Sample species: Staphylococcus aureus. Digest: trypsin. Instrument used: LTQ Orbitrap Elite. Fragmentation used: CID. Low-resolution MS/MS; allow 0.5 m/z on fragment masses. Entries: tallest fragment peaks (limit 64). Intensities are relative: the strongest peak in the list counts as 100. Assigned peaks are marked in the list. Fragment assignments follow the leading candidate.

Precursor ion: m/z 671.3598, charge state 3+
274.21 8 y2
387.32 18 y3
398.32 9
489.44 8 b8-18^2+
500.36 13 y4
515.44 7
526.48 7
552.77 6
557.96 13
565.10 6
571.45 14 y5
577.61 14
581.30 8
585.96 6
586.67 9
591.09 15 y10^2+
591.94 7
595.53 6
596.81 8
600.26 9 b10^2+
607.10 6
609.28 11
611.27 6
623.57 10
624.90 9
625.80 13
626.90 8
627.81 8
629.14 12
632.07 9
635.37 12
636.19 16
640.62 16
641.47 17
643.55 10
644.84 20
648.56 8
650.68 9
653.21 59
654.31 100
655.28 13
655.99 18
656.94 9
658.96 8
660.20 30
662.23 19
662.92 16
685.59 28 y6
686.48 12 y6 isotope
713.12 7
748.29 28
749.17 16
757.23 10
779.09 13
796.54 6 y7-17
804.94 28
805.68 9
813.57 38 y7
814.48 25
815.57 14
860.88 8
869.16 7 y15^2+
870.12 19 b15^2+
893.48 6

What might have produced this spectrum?
QFEKLGEYGFQNALIVR - 0.99

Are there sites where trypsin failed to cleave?
1: after K4.

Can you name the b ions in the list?
b10 and b15.

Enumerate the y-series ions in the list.
y2, y3, y4, y5, y6, y7, y10 and y15.

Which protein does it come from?
Albumin (ALB, P02769, Bos taurus), residues 417 to 433.